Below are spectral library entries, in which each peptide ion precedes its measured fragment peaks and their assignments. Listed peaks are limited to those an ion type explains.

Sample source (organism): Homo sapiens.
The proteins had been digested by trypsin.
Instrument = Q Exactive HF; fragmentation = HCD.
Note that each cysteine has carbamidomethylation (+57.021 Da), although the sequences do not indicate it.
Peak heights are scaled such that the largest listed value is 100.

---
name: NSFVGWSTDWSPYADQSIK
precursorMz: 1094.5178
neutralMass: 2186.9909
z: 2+
mz: [159.0937,202.0842,244.1077,321.1597,331.1400,347.2366,349.1522,430.2075,447.1931,448.2235,458.2667,475.2952,488.2244,589.2819,590.3135,646.3059,661.3601,673.3132,674.3079,691.3234,778.3687,904.4621,921.4733,1008.5037,1194.5936,1309.6064,1410.6732,1497.7074,1683.7672,1740.7858,1839.8304]
intensity: [14,22,9,13,26,8,86,7,7,16,8,21,11,7,25,12,20,10,11,11,8,8,100,63,41,26,33,62,15,54,7]
label: ["Imm-W","b2","internal-GW","a3","b3-18","y3","b3","b4-18","internal-PYAD","b4","y4-17","y4","b5-17","y10-17(2+)","y5","y11-18(2+)","y6","b6-18","b6-17","b6","b7","y8-17","y8","y9","y10","y11","y12","y13","y14","y15","y16"]
Est. probability: 99%

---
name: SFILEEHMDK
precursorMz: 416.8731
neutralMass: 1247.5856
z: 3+
mz: [102.0559,104.0540,110.0722,120.0816,129.1027,130.0866,147.1137,199.1815,200.1825,207.1140,215.1407,227.1765,233.1663,235.1089,243.1356,261.1601,262.1414,267.1093,269.1091,378.1415,384.1367,385.6593,393.1786,396.1504,398.1546,451.2092,509.2356,530.2419,641.2734,659.2870,770.3117,788.3282,901.4146]
intensity: [5,4,10,38,9,6,9,26,3,100,8,8,11,15,6,2,4,2,3,4,2,4,6,6,2,11,4,11,4,10,6,25,17]
label: ["Imm-E","Imm-M","Imm-H","Imm-F","y1-18","y1-17","y1","internal-IL-28","internal-IL-28 M+1","a2","internal-LE-28","internal-IL","internal-FI-28","b2","internal-LE","internal-FI","y2","internal-EH","internal-HM","internal-EEH-18","internal-HMD","y6-18(2+)","y3","internal-EEH","internal-EHM","y7(2+)","internal-LEEH","y4","y5-18","y5","y6-18","y6","y7"]
Est. probability: 99%

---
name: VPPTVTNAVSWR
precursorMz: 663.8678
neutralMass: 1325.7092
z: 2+
mz: [159.0925,169.1336,175.1198,197.1295,361.1988,565.8079,614.3313,732.3762,833.4227,1130.6089]
intensity: [27,37,54,31,10,16,100,13,22,54]
label: ["Imm-W","a2","y1","b2","y2","y10(2+)","y11(2+)","y6","y7","y10"]
Est. probability: 99%